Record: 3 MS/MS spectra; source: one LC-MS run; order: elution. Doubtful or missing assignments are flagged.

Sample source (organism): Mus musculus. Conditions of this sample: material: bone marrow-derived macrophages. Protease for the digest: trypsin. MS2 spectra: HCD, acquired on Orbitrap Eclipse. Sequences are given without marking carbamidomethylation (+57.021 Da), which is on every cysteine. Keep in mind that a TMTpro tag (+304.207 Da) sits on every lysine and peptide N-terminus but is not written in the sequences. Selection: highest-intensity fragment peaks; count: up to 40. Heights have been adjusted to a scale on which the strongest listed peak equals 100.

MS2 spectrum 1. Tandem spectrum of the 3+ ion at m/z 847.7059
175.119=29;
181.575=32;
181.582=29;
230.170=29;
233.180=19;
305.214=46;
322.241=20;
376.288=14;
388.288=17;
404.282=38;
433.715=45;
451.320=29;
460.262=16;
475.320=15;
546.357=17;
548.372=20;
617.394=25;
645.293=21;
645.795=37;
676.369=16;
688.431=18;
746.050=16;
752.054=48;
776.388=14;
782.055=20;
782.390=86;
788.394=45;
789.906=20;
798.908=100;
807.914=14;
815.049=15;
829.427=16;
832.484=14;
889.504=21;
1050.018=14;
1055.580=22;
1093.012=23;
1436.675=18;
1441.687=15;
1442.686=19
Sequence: VAAAAGSGPS(+79.97)PPCS(+79.97)PGHDRER via the M+1 peak - almost certain, 99%
Interpreted peaks: 175.119 [y1], 305.214 [cleaved tag], 376.288 [a1], 404.282 [b1], 433.715 [y7++], 460.262 [y3], 475.320 [b2], 546.357 [b3], 617.394 [b4], 645.293 [y11-H3PO4++], 645.795 [y11-H3PO4++ isotope], 688.431 [b5], 832.484 [b7], 889.504 [b8], 1055.580 [b10-H3PO4]

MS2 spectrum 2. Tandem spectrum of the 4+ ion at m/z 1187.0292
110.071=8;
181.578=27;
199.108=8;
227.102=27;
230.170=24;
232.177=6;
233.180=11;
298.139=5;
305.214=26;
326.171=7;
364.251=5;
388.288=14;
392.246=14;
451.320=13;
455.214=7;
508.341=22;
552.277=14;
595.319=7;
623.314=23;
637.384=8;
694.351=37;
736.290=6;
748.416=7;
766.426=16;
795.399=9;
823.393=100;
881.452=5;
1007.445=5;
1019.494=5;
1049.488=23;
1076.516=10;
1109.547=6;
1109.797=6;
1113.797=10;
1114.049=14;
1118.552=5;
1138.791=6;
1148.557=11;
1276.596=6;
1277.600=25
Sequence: SCAAEPEVEPEAHEGDGDKKGS(+79.97)AEGS(+79.97)S(+79.97)DEEGK - more likely than not, 70%
Interpreted peaks: 110.071 [imm(H)], 199.108 [int(EP-CO)], 227.102 [int(EP)], 298.139 [int(AEP)], 305.214 [cleaved tag], 326.171 [int(PEV)], 364.251 [a1], 392.246 [b1], 451.320 [y1], 455.214 [int(EPEV)], 508.341 [y2], 552.277 [b2], 595.319 [a3], 623.314 [b3], 637.384 [y3], 694.351 [b4], 748.416 [y4-H2O], 766.426 [y4], 795.399 [a5], 823.393 [b5], 881.452 [y5], 1049.488 [b7], 1148.557 [b8], 1277.600 [b9]

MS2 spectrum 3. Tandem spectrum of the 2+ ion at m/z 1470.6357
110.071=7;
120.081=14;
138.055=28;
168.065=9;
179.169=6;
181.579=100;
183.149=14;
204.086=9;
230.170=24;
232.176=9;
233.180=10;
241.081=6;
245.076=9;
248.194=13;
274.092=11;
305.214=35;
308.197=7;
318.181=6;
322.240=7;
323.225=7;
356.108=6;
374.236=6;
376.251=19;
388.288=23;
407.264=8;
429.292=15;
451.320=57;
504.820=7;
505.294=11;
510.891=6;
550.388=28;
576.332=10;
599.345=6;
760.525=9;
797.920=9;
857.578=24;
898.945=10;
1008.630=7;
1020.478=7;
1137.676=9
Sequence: AEAKEESEES(+79.97)DEDM(+15.99)GFGLFD via the M+1 peak - about even, 50% / AEAKEES(+79.97)EESDEDM(+15.99)GFGLFD via the M+1 peak - less likely, 35%
Interpreted peaks (best match): 120.081 [imm(F)], 305.214 [cleaved tag], 376.251 [b1], 505.294 [b2], 576.332 [b3], 1008.630 [b4], 1020.478 [b13-H3PO4++], 1137.676 [b5]